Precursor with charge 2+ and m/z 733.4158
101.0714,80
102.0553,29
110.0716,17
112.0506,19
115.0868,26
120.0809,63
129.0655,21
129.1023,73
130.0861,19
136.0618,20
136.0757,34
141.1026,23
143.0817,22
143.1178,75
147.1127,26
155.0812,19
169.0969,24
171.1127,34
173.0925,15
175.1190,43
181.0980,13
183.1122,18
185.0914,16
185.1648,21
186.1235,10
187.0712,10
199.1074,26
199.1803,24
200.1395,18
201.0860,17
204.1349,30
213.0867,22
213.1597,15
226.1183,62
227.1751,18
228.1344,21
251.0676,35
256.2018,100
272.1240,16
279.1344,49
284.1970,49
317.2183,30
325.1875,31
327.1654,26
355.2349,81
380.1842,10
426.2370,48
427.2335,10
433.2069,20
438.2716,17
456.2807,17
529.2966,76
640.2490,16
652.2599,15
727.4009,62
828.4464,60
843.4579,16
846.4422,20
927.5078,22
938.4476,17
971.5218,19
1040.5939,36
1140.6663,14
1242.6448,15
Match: TPQVLVTPTPDLGK
How sure: 0.99
Lower-ranked matches: none
Mods: none | Chemical formula: C66H112N16O21 | Monoisotopic mass: 1464.8188 Da | Mass error: -1.2 ppm | Matched intensity: 37% | Cleavages seen: 10 of 13 | Residues whose order the peaks leave open: T1-P2, P8-T9, P10-D11
Explained peaks:
101.0714: Q immonium
129.1023: y1-H2O
130.0861: y1-NH3
147.1127: y1
171.1127: a2
181.0980: b2-H2O
186.1235: y2-H2O
199.1074: b2
204.1349: y2
317.2183: y3
325.1875: PQV internal
327.1654: b3
426.2370: b4
438.2716: PQVL internal
529.2966: y5
727.4009: y7
828.4464: y8
927.5078: y9
1040.5939: y10

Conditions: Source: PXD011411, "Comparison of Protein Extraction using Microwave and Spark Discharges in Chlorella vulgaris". The sample is from Chlorella vulgaris. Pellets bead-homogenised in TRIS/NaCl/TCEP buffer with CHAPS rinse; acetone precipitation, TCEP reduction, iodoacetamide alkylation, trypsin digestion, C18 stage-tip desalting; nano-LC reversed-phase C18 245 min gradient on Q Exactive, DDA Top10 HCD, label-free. Conditions of this sample: material: whole cells; treatment: spark discharge; extract: pellet; time: directly processed. Proteins were proteolysed with trypsin. Run on Q Exactive, fragmented with HCD.